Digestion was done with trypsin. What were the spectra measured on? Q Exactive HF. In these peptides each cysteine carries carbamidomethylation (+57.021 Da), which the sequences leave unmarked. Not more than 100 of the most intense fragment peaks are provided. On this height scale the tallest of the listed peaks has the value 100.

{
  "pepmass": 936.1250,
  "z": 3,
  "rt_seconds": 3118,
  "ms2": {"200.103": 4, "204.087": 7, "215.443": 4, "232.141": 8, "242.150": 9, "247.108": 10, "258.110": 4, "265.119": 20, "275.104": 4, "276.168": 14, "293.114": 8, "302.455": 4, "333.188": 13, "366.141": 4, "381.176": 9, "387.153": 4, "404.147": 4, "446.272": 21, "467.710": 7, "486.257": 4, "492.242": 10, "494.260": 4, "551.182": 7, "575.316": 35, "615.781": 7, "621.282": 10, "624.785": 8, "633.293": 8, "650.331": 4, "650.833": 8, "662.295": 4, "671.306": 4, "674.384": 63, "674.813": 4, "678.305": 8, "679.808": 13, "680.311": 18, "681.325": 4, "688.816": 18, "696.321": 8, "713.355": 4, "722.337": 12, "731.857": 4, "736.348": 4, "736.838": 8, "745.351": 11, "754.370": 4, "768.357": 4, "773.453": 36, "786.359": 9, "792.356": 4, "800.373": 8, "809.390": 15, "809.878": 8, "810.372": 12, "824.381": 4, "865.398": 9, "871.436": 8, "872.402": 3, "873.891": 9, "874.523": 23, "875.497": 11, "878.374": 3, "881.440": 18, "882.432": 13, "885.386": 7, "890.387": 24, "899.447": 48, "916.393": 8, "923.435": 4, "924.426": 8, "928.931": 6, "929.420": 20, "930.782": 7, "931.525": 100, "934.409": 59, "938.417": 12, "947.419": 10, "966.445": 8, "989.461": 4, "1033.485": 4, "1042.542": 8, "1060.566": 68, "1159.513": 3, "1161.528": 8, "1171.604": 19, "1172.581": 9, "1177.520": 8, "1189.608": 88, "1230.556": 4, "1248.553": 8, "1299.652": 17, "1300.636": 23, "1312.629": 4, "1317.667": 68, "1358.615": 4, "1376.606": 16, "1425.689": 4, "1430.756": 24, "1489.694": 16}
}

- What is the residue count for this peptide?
  24 amino acid residues.

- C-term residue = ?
  The residue is arginine (R).

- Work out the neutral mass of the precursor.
  2805.353 Da, obtained as 3 × (m/z − 1.00728).

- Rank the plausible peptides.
  EYEM[Oxidation]KLHTEAQIQEEGTVVELTGR (prob. 99%)

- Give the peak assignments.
  AQ internal 200.103
y2+ 232.141
QI internal 242.150
QE internal 258.110
a2+ 265.119
b2-H2O+ 275.104
b2+ 293.114
y3+ 333.188
QEE internal 387.153
b3-H2O+ 404.147
y4+ 446.272
b4-H2O+ 551.182
y5+ 575.316
b10-H2O++ 615.781
b10++ 624.785
b5-CH4SO+ 633.293
y12-H2O++ 650.331
y12-NH3++ 650.833
y6+ 674.384
b11-H2O++ 679.808
b11-NH3++ 680.311
b11++ 688.816
b12-H2O++ 736.348
b12-NH3++ 736.838
b12++ 745.351
y7+ 773.453
b6-H2O+ 792.356
b13-H2O++ 800.373
b13++ 809.390
b6+ 810.372
b14-NH3++ 865.398
y16-NH3++ 871.436
b14++ 873.891
b7-H2O+ 929.420
y9+ 931.525
b15++ 938.417
b7+ 947.419
y10-H2O+ 1042.542
y10+ 1060.566
b9-H2O+ 1159.513
y11-H2O+ 1171.604
y11-NH3+ 1172.581
b9+ 1177.520
y11+ 1189.608
b10-H2O+ 1230.556
b10+ 1248.553
y12-H2O+ 1299.652
y12-NH3+ 1300.636
y12+ 1317.667
b11-H2O+ 1358.615
b11+ 1376.606
y13+ 1430.756
b12+ 1489.694

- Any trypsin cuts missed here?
  Missed sites: 1, after K5.

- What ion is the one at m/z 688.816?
  Ion: b11++. m/z: 688.816. Corresponds to the first 11 residues (EYEMKLHTEAQ), charge 2+.

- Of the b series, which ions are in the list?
  b2, b6, b7, b9, b10, b11, b12, b13, b14 and b15.